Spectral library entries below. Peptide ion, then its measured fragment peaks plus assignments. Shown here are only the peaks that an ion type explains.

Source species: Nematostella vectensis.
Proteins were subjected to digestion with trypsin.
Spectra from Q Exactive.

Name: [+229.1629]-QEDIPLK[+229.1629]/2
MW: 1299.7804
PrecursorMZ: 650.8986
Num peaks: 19
211.144 1 internal IP
230.170 46 tag ion
330.233 10 a1
358.228 19 b1
376.275 29 y1
459.276 4 a2
487.270 11 b2
489.359 4 y2
585.271 2 b3-NH3
586.411 79 y3
602.297 100 b3
687.385 5 a4
699.495 37 y4
715.380 40 b4
812.432 4 b5
814.521 8 y5
897.523 2 a6
925.514 7 b6
943.566 10 y6
Certainty: 0.99

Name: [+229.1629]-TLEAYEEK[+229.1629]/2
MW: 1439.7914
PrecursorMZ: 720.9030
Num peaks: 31
136.075 2 immonium Y
230.169 100 tag ion
243.133 1 internal LE
303.222 16 a1
314.170 2 internal LEA
331.217 45 b1
376.275 38 y1
416.306 9 a2
426.290 4 b2-H2O
444.301 24 b2
477.232 2 internal LEAY
487.306 3 y2-H2O
505.317 30 y2
545.348 12 a3
573.343 54 b3
616.347 3 y3-H2O
616.387 4 a4
634.359 20 y3
644.380 32 b4
711.896 21 prec-H2O²⁺
779.449 8 a5
797.421 27 y4
807.443 22 b5
868.458 34 y5
908.491 5 a6
936.484 26 b6
979.490 4 y6-H2O
997.501 23 y6
1037.532 3 a7
1065.527 19 b7
1110.585 24 y7
Certainty: 0.99

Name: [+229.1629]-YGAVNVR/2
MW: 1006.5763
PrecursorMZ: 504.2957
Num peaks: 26
112.087 15 immonium R-NH3
136.075 5 immonium Y
157.108 3 y1-H2O
158.092 22 y1-NH3
175.118 100 y1
186.123 11 internal VN-CO
214.118 12 internal VN
230.169 66 tag ion
257.159 11 y2-NH3
274.186 8 y2
342.176 3 internal GAVN
365.237 11 a1
371.202 12 y3-NH3
388.228 3 y3
393.232 13 b1
450.253 13 b2
470.271 2 y4-NH3
487.301 4 y4
493.295 11 a3
521.290 71 b3
558.335 3 y5
592.364 11 a4
615.355 30 y6
620.358 48 b4
706.404 9 a5
734.400 69 b5
Certainty: 0.99